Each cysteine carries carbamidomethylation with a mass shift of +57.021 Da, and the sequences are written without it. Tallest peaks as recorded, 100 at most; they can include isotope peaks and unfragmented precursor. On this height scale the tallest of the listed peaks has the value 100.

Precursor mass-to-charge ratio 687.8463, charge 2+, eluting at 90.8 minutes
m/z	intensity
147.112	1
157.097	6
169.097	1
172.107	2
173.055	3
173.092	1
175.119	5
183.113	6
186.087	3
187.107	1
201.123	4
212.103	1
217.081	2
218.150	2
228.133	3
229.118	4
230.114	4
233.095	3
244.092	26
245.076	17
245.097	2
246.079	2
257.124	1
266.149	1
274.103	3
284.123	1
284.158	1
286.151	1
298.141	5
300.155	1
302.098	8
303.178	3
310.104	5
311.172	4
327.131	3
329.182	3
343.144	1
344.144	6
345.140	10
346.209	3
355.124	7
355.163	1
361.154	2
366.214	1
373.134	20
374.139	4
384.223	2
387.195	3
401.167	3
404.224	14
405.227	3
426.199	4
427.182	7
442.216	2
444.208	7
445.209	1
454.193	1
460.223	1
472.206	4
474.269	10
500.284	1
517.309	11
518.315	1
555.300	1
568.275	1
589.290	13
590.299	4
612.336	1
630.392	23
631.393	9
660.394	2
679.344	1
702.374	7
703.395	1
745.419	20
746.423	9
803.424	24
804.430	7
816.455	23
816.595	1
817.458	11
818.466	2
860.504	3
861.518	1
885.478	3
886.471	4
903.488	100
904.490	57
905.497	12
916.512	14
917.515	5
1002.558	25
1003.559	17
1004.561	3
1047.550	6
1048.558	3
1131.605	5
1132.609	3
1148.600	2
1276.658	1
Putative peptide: AGDEVSADLLTQR [very high]
Elemental formula: C56H95N17O23; Calculated mass: 1373.6787 Da; Precursor mass error: -0.5 ppm; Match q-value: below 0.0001; Residues whose order the peaks leave open: A1-D3
Interpreted peaks: 169.097 internal VS-H2O, 173.055 internal GD, 175.119 y1, 187.107 internal VS, 201.123 internal EV-CO, 212.103 internal TQ-H2O, 217.081 internal DE-CO, 229.118 internal EV, 230.114 internal TQ, 244.092 b3, 245.076 internal DE, 245.097 b3 13C, 246.079 internal DE 13C, 274.103 internal SAD, 286.151 y2-NH3, 300.155 internal ADL, 302.098 internal GDE, 303.178 y2, 344.144 internal DEV, 345.140 a4, 355.124 b4-H2O, 373.134 b4, 374.139 b4 13C, 387.195 y3-NH3, 401.167 internal GDEV, 404.224 y3, 405.227 y3 13C, 444.208 a5, 445.209 a5 13C, 454.193 b5-H2O, 472.206 b5, 500.284 y4-NH3, 517.309 y4, 518.315 y4 13C, 630.392 y5, 631.393 y5 13C, 745.419 y6, 746.423 y6 13C, 816.455 y7, 817.458 y7 13C, 818.466 y7 13C2, 885.478 y8-H2O, 903.488 y8, 904.490 y8 13C, 905.497 y8 13C2, 1002.558 y9, 1003.559 y9 13C, 1004.561 y9 13C2, 1131.605 y10, 1132.609 y10 13C

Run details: Sample conditions: organism: Bdellovibrio bacteriovorus; material: cells; extract: whole cell extract; method: Q Exactive, HCD, 120 min gradient. For digestion, trypsin was used. Fragmentation was done with HCD.